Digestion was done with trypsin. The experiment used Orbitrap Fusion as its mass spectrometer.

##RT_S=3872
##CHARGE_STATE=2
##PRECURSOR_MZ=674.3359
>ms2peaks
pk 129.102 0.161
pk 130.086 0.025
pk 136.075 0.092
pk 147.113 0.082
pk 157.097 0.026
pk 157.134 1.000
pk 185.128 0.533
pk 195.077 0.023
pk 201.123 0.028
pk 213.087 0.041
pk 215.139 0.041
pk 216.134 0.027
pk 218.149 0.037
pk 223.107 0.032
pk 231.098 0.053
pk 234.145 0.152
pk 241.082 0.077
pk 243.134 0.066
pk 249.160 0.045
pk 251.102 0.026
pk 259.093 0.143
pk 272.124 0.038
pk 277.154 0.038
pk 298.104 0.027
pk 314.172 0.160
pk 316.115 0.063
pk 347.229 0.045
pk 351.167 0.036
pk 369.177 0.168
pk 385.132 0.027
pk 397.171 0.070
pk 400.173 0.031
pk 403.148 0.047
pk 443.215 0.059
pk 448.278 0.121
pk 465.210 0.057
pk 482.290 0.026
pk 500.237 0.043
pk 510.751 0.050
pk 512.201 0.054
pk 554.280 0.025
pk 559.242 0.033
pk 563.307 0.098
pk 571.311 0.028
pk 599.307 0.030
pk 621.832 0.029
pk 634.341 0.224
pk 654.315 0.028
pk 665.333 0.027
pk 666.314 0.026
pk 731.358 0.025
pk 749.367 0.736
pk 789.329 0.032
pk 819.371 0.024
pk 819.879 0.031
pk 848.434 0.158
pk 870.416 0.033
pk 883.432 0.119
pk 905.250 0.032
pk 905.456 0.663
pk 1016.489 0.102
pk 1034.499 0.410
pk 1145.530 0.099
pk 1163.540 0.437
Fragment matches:
147.113  y_1
234.145  y_2
347.229  y_3
448.278  y_4
563.307  y_5
634.341  y_6
749.367  y_7
848.434  y_8
905.456  y_9
1034.499  y_10
1163.540  y_11
185.128  b_2
314.172  b_3
443.215  b_4
500.237  b_5
599.307  b_6
129.102  y_1-H2O
130.086  y_1-NH3
216.134  y_2-H2O
731.358  y_7-H2O
1016.489  y_10-H2O
1145.530  y_11-H2O
157.134  a_2
571.311  a_6
665.333  prec-H2O++
157.097  int GV
201.123  int IS
215.139  int TI
231.098  int EE-CO
241.082  int EE-H2O
243.134  int IE
259.093  int EE
272.124  int GVD
298.104  int EEG-H2O
316.115  int EEG
403.148  int DADT
Proposed sequence: AIEEGVDADTISK
Estimated probability: 99%
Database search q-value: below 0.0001
Protein's organism: [Clostridium] asparagiforme
Neutral mass: 1346.657 Da